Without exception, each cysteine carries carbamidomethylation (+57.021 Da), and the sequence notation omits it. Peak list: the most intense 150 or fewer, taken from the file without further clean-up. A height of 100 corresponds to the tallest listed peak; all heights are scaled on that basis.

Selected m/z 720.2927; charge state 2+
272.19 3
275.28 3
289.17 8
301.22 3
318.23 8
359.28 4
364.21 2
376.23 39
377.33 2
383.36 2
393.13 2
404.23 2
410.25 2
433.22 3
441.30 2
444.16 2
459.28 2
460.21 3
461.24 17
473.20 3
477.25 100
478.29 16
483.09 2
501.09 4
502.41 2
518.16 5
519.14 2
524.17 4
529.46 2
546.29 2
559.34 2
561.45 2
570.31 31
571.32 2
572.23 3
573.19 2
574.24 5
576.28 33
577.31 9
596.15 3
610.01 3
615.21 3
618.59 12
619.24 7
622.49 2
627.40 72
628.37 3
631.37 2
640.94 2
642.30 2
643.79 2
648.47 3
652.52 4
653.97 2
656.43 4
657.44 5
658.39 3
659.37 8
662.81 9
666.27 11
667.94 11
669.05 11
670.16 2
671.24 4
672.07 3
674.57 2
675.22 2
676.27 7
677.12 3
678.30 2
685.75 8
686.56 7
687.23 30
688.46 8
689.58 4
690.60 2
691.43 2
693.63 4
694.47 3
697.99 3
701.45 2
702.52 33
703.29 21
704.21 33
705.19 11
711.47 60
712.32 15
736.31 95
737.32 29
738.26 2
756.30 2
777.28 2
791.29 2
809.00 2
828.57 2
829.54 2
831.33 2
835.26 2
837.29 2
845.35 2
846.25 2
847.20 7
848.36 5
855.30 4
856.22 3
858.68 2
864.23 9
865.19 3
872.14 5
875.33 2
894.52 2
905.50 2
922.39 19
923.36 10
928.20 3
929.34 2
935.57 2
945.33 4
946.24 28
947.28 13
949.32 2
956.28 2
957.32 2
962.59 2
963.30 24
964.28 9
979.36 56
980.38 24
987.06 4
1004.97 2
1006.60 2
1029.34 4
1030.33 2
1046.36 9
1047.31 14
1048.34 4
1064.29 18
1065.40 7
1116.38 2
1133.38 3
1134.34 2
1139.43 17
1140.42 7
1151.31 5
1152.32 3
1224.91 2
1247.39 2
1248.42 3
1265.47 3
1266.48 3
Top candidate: DANCGWCVTSNR
Chance of being right: 0.99
Chemical formula: C56H86N20O21S2; Error: -0.6 ppm; Explained intensity: 72%; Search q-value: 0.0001; Neutral mass: 1438.571 Da; Order not fixed by the main ion series: none
Fragment assignments: y2 (289.17), b3 (301.22), y3 (376.23), y3+i (377.33), a4 (433.22), y4-17 (460.21), b4 (461.24), y4 (477.25), y4+i (478.29), b5-17 (501.09), b5 (518.16), b5+i (519.14), y9^2 (570.31), y5 (576.28), y5+i (577.31), y10^2 (627.40), y11^2 (662.81), a6 (676.27), b6-17 (687.23), b6 (704.21), b6+i (705.19), precursor-18^2 (711.47), y6 (736.31), y6+i (737.32), b7-17 (847.20), b7-17+i (848.36), b7 (864.23), b7+i (865.19), y7 (922.39), y7+i (923.36), b8-18 (945.33), b8-17 (946.24), b8-17+i (947.28), b8 (963.30), b8+i (964.28), y8 (979.36), y8+i (980.38), b9-18 (1046.36), b9-17 (1047.31), b9-17+i (1048.34), b9 (1064.29), b9+i (1065.40), b10-18 (1133.38), y9 (1139.43), y9+i (1140.42), b10 (1151.31), b10+i (1152.32), b11-18 (1247.39), b11-17 (1248.42), b11 (1265.47), b11+i (1266.48)

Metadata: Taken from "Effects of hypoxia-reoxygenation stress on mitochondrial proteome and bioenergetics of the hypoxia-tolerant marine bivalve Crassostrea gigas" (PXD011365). The sample analysed here came from Magallana gigas. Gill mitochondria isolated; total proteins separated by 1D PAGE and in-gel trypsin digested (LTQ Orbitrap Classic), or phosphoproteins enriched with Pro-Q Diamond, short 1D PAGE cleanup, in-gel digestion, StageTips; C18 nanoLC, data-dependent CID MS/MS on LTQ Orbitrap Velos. Recorded for this sample: material: gill mitochondria; extract: phosphoprotein-enriched mitochondrial proteins. Proteolysis: trypsin. Expect fragment mass errors of up to 0.5 m/z.